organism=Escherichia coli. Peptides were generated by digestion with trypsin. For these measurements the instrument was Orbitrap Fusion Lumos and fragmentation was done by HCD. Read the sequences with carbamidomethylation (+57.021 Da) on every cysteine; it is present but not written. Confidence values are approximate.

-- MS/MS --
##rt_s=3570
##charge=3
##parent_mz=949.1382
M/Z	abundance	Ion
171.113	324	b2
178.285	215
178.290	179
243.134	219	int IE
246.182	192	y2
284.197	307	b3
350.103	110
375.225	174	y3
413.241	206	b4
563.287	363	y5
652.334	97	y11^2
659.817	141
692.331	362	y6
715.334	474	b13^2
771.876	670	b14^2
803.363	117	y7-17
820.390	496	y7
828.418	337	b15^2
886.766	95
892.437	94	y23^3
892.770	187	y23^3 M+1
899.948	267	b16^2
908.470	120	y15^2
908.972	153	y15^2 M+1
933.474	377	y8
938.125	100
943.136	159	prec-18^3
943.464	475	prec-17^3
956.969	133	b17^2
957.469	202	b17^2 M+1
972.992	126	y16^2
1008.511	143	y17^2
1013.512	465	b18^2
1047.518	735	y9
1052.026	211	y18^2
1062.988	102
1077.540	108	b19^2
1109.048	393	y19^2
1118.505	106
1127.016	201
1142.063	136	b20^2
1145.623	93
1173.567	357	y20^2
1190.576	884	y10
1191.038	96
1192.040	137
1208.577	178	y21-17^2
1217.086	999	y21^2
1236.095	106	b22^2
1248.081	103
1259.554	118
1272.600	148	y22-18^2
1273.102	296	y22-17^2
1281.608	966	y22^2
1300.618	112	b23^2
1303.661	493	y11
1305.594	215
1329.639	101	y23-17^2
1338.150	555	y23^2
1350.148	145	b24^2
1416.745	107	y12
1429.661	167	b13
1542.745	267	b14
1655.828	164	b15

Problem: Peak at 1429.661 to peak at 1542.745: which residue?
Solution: The gap comes to 113.084. The residue that fits is leucine or isoleucine (L/I), residue mass 113.084.

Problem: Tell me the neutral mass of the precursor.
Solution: Mass (neutral) 2844.393 Da, computed as (m/z − 1.00728) × 3.

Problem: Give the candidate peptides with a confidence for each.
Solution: AVIESENSAERDQLLE(+14.02)NLQEGMEVK, probability 90%